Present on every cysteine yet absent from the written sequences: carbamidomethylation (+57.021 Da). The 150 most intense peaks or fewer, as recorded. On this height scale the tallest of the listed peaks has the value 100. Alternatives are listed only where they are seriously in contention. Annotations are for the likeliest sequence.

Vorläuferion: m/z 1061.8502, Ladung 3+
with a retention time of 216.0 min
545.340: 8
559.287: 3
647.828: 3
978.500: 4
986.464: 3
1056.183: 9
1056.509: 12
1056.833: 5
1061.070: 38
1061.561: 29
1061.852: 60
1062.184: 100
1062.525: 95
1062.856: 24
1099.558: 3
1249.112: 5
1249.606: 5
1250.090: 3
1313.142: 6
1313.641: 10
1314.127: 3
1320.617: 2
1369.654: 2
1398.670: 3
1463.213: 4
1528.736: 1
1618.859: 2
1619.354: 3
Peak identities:
1062.184	prec+++ iso1
1062.525	prec+++ iso2
1061.852	prec+++
1062.856	prec+++ iso3
1056.509	prec-NH3+++ iso1
1313.641	y_25++ iso1
1056.183	prec-NH3+++
545.340	y_5+
1313.142	y_25++
1249.606	y_23++ iso1
1249.112	y_23++
978.500	y_9+
559.287	b_5+
647.828	y_12++
986.464	y_18++
1369.654	y_26++
Top hit: KMEGLGAGEILLTSMDQDGMKNGFDLGVTR
Conf.: toss-up
Measured neutral mass: 3182.529 Da

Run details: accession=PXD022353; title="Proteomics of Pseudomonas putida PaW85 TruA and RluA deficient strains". Sample from Pseudomonas putida KT2440. Conditions of this sample: strain: PaW85 (KT2440 isogenic); material: whole cells; genotype: rluA deletion; medium: M9 glucose + casamino acids; time: mid-log phase. Peptides were generated by digestion with trypsin. Data acquired on LTQ Orbitrap XL.